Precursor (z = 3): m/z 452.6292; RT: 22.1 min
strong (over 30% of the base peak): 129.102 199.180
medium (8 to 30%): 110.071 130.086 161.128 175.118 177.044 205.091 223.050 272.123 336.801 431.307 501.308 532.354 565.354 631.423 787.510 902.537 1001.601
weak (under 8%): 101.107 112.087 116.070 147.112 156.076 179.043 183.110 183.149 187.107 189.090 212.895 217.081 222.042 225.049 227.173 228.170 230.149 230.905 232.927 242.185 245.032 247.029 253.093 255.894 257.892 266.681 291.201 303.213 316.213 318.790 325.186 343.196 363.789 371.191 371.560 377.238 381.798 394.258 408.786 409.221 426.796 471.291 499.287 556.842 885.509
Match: LIKVDGVVTKKR
Est. probability: 99%
Runners-up: none close
Modifications: none | Error: -0.2 ppm | Intensity explained: 45% | Bonds covered: 9 of 11 | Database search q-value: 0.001 | Protein match: Klotho (KL, Q9UEF7) | Location: 557-568 | Measured neutral mass: 1354.866 Da | Residues whose order the peaks leave open: G6-V7
Fragment assignments: 175.12 is y1, 303.21 is y2, 431.31 is y3, 532.35 is y4, 266.68 is y4(2+), 631.42 is y5, 316.21 is y5(2+), 787.51 is y7, 394.26 is y7(2+), 902.54 is y8, 1001.60 is y9, 501.31 is y9(2+), 565.35 is y10(2+), 377.24 is y10(3+), 227.17 is b2, 885.51 is y8-17, 556.84 is y10-17(2+), 199.18 is a2, 272.12 is internal VDG, 343.20 is internal KVD, 371.19 is internal VDGV, 101.11 is immonium K, 112.09 is immonium R-17

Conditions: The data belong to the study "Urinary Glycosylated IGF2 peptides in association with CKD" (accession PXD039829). Origin (species): Homo sapiens. Sample preparation did not include digestion with a protease.